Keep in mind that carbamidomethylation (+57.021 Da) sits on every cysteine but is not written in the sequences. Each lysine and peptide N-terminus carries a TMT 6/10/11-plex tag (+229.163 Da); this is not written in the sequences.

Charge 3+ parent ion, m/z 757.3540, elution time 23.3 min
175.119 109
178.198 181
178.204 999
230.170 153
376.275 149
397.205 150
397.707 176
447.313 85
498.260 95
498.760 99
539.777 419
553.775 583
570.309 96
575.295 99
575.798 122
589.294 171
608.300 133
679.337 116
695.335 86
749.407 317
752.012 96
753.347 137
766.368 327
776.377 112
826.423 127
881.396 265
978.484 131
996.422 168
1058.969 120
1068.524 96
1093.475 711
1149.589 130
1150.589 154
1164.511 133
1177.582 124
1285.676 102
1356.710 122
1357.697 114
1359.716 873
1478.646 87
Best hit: YREDANQAPDDSASTTGSR
Confidence: 99%
Monoisotopic mass: 2269.0410 Da | Matched intensity: 44% | Backbone bonds with an ion: 10 of 18 | Precursor neutral mass: 2269.040 Da
Ion assignments: 1093.475 y11 | 553.775 b7^2 | 766.368 y8 | 881.396 y9 | 589.294 b8^2 | 996.422 y10 | 1150.589 a8 M+1 | 230.170 whole tag | 397.205 b4^2 | 608.300 y6 | 1164.511 y12 | 978.484 b6 | 1149.589 a8 | 1177.582 b8 | 679.337 y7 | 776.377 b4-17 | 175.119 y1 | 695.335 b10^2

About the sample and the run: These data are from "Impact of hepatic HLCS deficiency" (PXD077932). The specimen is from Mus musculus. Recorded for this sample: run type: fraction series; material: liver; genotype: Hlcs floxed; time: 24 h fasted; tmt mix: eGFP-injected control and iCre-injected Hlcs liver knockout; fraction: 16. Digest: trypsin. MS/MS on Orbitrap Fusion Lumos, fragmentation by HCD.